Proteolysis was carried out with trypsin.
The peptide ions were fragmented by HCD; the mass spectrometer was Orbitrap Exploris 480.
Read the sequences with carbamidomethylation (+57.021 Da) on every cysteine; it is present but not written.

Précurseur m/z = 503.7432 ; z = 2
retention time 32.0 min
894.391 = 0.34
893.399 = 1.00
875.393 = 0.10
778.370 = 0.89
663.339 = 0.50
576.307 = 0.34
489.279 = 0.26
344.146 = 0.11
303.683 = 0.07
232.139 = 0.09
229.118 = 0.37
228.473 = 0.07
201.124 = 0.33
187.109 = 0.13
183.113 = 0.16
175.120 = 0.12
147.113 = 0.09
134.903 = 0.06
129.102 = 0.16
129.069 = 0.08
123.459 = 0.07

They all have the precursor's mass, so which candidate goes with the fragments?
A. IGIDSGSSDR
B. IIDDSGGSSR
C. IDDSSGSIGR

C = IDDSSGSIGR. b and y ion matches: 2 for A, 2 for B and 9 for C.

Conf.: 99%
Assignments: 175.120 [y1]; 201.124 [a2]; 229.118 [b2]; 232.139 [y2]; 344.146 [b3]; 489.279 [y5]; 576.307 [y6]; 663.339 [y7]; 778.370 [y8]; 875.393 [y9-H2O]; 893.399 [y9]